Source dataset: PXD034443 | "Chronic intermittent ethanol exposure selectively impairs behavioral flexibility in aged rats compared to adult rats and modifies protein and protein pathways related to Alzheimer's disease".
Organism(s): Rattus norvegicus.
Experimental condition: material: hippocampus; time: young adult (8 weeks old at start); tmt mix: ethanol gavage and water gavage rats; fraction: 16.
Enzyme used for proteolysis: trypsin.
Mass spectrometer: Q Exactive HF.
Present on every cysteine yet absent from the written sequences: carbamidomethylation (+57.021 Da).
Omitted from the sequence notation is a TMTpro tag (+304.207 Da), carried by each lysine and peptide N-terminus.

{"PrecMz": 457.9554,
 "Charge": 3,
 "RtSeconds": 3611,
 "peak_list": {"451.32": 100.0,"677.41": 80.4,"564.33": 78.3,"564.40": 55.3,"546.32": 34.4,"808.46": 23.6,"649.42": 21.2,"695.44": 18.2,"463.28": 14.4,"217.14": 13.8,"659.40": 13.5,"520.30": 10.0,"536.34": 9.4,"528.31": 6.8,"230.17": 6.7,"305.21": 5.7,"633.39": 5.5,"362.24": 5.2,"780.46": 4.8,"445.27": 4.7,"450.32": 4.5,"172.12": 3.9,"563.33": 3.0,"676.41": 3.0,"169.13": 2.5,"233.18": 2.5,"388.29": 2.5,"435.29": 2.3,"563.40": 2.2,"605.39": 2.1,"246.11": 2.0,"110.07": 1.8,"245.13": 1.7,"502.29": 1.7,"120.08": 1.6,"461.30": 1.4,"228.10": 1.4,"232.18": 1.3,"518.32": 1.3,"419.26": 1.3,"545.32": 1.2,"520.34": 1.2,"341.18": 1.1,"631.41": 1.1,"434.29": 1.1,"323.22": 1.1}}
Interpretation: GTTLMIK [confident]
Calculated mass: 1370.8453 Da
Precursor mass error: -0.6 ppm
Backbone bonds with an ion: 6 of 6
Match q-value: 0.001
Protein match: Trafficking protein particle complex subunit 5 (Trappc5, B0BNE3)
Species: Rattus norvegicus
Measured neutral mass: 1370.844 Da
Peak labels: 451.32 (y1); 677.41 (b4); 564.33 (b3); 564.40 (y2); 546.32 (b3-H2O); 808.46 (b5); 649.42 (a4); 695.44 (y3); 463.28 (b2); 217.14 (internal-LM-CO); 659.40 (b4-H2O); 536.34 (a3); 305.21 (whole tag); 362.24 (b1); 780.46 (a5); 445.27 (b2-H2O); 435.29 (a2); 245.13 (internal-LM); 434.29 (y1-NH3)